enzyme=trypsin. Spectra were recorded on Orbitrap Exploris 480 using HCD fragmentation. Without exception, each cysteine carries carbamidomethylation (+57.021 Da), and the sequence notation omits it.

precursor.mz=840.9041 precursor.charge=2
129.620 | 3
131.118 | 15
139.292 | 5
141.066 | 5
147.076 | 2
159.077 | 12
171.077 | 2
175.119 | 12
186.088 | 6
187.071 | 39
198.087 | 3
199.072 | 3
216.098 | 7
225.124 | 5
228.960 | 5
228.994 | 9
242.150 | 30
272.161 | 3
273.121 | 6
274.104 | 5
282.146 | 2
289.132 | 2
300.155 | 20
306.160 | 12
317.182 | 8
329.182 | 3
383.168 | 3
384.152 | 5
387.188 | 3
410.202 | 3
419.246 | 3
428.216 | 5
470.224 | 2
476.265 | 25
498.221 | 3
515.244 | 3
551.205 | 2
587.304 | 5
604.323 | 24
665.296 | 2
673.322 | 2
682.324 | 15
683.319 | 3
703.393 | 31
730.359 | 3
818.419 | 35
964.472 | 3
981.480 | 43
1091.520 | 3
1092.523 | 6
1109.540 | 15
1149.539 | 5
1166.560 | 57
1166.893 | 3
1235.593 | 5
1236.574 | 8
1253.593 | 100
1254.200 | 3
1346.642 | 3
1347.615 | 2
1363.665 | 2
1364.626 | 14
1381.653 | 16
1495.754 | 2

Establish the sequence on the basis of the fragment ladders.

Charge 2+ and m/z 840.9041 put the neutral mass of the precursor at 1679.794 Da.

The y ions, taken from the C-terminus, build up from water plus a proton (19.018):
y1 175.119: +156.101 = R
y2 306.160: +131.041 = M
y3 419.246: +113.086 = L/I
y4 476.265: +57.019 = G
y5 604.323: +128.058 = Q
y6 703.393: +99.070 = V
y7 818.419: +115.026 = D
y8 981.480: +163.061 = Y
y9 1109.540: +128.060 = Q
y10 1166.560: +57.020 = G
y11 1253.593: +87.033 = S
y12 1381.653: +128.060 = Q
Step from the final y ion to the whole peptide (MH+): 299.15 = a gap that fits L/I + W (order open)

b ladder, starting at 1.007 for a proton, read from the N-terminus:
b ion 187.071: +186.064 = a gap that fits W, or A + D, or E + G (order open)
b ion 300.155: +113.084 = L/I
b ion 428.216: +128.061 = Q
b ion 515.244: +87.028 = S

Putting the steps together: (186.064 Da)LQSGQYDVQGLMR. This is not a full sequence. Leu and Ile weigh the same, so both are written L.

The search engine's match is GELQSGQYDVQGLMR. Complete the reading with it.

GE accounts for the 186.064 gap (calc. 186.064).
The peptide's calculated mass is 1679.794 Da.

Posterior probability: 0.99
Peak assignments: y11 at 1253.593 | y10 at 1166.560 | y8 at 981.480 | b2 at 187.071 | y7 at 818.419 | y6 at 703.393 | int. LQ at 242.150 | y4 at 476.265 | y5 at 604.323 | b3 at 300.155 | y12 at 1381.653 | y9 at 1109.540 | y12-17 at 1364.626 | a2 at 159.077 | y1 at 175.119 | y2 at 306.160 | y11-17 at 1236.574 | int. QS at 216.098 | int. QSG at 273.121 | y9-17 at 1092.523 | int. GQ at 186.088 | b4 at 428.216 | y10-17 at 1149.539 | y11-18 at 1235.593 | int. QS-18 at 198.087 | b4-18 at 410.202 | y3 at 419.246 | a3 at 272.161 | int. LQS at 329.182 | y9-18 at 1091.520 | b5 at 515.244 | b5-17 at 498.221 | b3-18 at 282.146 | y2-17 at 289.132